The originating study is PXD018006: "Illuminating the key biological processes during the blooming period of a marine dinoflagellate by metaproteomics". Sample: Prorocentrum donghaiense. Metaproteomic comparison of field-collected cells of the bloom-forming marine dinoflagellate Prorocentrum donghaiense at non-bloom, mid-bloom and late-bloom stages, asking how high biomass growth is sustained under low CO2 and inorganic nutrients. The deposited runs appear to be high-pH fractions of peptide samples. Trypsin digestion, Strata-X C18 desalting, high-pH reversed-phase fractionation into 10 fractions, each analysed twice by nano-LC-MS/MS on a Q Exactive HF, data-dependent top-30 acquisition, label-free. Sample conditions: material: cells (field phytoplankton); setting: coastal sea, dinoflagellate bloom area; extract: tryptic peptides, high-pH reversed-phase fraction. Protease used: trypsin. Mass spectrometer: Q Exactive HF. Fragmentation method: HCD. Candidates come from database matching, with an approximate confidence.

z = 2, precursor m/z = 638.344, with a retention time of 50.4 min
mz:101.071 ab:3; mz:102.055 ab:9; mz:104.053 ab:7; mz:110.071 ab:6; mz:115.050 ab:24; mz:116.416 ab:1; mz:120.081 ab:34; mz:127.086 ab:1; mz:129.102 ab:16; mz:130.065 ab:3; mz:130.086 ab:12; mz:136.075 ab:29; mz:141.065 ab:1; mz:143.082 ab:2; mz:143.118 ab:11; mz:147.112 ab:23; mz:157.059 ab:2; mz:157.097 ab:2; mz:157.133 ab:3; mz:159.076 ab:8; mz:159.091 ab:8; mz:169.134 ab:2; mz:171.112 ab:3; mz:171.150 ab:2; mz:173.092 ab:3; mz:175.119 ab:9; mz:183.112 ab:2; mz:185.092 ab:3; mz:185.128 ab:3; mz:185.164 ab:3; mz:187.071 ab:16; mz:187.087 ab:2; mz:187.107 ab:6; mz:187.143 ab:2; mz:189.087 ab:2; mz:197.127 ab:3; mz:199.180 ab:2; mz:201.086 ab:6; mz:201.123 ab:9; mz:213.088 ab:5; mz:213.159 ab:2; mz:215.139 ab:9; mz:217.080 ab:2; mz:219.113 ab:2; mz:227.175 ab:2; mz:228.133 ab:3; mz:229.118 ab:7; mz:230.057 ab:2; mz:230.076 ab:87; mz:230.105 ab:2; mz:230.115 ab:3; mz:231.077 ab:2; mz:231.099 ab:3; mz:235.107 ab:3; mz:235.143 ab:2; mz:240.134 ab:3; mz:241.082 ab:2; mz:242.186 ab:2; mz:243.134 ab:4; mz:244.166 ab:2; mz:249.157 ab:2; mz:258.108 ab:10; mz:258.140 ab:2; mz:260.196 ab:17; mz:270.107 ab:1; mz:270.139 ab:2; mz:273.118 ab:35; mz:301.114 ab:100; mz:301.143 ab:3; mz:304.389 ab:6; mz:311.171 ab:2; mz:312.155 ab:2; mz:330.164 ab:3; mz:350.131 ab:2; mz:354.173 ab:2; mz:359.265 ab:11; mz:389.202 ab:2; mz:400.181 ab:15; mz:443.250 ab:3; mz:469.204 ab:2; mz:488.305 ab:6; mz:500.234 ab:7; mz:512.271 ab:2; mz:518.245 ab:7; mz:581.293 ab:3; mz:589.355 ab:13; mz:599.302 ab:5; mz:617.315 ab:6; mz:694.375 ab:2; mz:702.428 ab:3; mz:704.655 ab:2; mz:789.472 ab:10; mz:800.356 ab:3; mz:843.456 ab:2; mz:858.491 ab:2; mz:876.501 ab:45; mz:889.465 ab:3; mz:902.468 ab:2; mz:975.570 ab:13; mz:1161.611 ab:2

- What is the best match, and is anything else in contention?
  [+43.0058]-ADAVSSLTEVLK
Probability correct: 90%

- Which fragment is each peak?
  b3 301.114, b2 230.076, y8 876.501, a3 273.118, b1 115.050, y1 147.112, y2 260.196, y1-H2O 129.102, internal-DA 187.071, b4 400.181, y5 589.355, y9 975.570, y1-NH3 130.086, y3 359.265, internal-AV-CO 143.118, y7 789.472, internal-SL 201.123, imm E 102.055, internal-LT 215.139, internal-DA-CO 159.076, internal-EV 229.118, y4 488.305, internal-VS 187.107, internal-TE-H2O 213.088, internal-AV 171.112, internal-LT-H2O 197.127, internal-TEV 330.164, internal-TE 231.099, y6 702.428, internal-LTEV 443.250, internal-VL-CO 185.164, internal-LT-CO 187.143, b5-H2O 469.204, internal-TEV-H2O 312.155, y8-H2O 858.491, internal-SL-H2O 183.112, y2-H2O 242.186, internal-VL 213.159, internal-SSLT 389.202

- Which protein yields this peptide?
  DUF1499 domain-containing protein (PCOR1329_LOCUS493, A0ABN9PBQ2, Prorocentrum cordatum), residues 113 to 124.

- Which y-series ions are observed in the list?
  y1, y2, y3, y4, y5, y6, y7, y8 and y9.

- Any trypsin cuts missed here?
  No, none.

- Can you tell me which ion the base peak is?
  mz=301.114; ion=b3; description=the first 3 residues (ADA), charge 1+